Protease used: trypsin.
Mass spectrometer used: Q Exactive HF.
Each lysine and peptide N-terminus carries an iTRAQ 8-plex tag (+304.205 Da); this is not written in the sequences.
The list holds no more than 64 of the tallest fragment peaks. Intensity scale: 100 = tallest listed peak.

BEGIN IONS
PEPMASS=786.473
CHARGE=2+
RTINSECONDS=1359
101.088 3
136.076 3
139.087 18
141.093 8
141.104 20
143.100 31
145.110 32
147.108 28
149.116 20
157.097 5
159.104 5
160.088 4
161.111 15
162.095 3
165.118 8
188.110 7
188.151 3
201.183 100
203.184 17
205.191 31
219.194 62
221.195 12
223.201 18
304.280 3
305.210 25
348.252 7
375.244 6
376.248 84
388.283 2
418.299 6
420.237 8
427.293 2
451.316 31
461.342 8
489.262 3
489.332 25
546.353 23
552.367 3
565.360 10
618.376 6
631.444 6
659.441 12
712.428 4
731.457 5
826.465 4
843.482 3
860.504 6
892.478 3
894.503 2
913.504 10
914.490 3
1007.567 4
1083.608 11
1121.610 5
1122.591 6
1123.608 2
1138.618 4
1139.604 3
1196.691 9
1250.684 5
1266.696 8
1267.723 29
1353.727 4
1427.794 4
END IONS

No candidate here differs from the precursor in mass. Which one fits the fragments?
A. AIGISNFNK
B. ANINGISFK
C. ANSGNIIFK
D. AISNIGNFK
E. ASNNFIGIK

A
How many b and y ions match? 14 for A, 4 for B, 4 for C, 8 for D and 4 for E.

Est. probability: 0.99
Explained peaks: 451.316 is y1, 565.360 is y2, 712.428 is y3, 826.465 is y4, 913.504 is y5, 1083.608 is y7, 1196.691 is y8, 376.248 is b1, 489.332 is b2, 546.353 is b3, 659.441 is b4, 860.504 is b6, 1007.567 is b7, 1121.610 is b8, 843.482 is b6-NH3, 348.252 is a1, 461.342 is a2, 631.444 is a4, 305.210 is cleaved tag